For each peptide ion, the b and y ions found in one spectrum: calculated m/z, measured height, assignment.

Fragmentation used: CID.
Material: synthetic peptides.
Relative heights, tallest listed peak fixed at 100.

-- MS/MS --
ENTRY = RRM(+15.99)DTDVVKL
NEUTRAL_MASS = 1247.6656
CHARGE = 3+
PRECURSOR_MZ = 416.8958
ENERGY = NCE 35
396.1769	100.0 = b6(2+)
495.2453	83.0 = b8(2+)
559.2928	47.0 = b9(2+)
288.1396	38.0 = b4(2+)
445.7111	20.0 = b7(2+)
674.4083	10.0 = y6
260.1969	8.0 = y2
132.1019	6.0 = y1
458.3337	4.0 = y4
575.2719	2.0 = b4
338.6634	1.0 = b5(2+)
359.2653	1.0 = y3

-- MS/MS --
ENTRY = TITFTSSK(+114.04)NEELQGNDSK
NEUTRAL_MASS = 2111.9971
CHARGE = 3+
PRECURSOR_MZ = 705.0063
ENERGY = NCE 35
949.9399	100.0 = y16(2+)
825.9021	14.0 = b14(2+)
899.4161	14.0 = y15(2+)
775.3581	13.0 = y13(2+)
520.2361	12.0 = y5
648.2947	8.0 = y6
731.8420	6.0 = y12(2+)
761.3788	6.0 = y7
940.4371	6.0 = b16(2+)
688.3260	5.0 = y11(2+)
215.1390	4.0 = b2
890.4214	4.0 = y8
567.2571	3.0 = y10(2+)
676.8201	3.0 = b11(2+)
733.3621	3.0 = b12(2+)
234.1448	2.0 = y2
316.1867	2.0 = b3
463.2551	2.0 = b4
651.3348	2.0 = b6
797.3914	2.0 = b13(2+)
564.3028	1.0 = b5
612.2988	1.0 = b10(2+)
980.5048	1.0 = b8

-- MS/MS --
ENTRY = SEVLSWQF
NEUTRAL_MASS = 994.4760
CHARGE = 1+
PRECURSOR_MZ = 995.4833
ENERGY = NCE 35
830.4043	100.0 = b7
702.3457	75.8 = b6
480.2242	40.6 = y3
567.2562	25.3 = y4
680.3402	24.2 = y5
779.4086	24.2 = y6
516.2664	17.6 = b5
429.2344	11.0 = b4
316.1503	8.8 = b3
294.1448	4.4 = y2

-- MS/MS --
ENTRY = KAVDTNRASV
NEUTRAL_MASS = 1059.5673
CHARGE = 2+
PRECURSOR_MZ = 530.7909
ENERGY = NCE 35
932.4796	100.0 = y9
515.2824	80.4 = b5
861.4424	76.5 = y8
647.3471	64.7 = y6
762.3741	52.9 = y7
472.2514	49.0 = b9(2+)
414.2347	35.3 = b4
428.7354	23.5 = b8(2+)
431.2249	9.8 = y8(2+)
466.7434	9.8 = y9(2+)
546.2994	9.8 = y5
200.1394	7.8 = b2
393.2169	7.8 = b7(2+)
299.2078	3.9 = b3
943.4955	3.9 = b9
432.2565	2.0 = y4
856.4636	2.0 = b8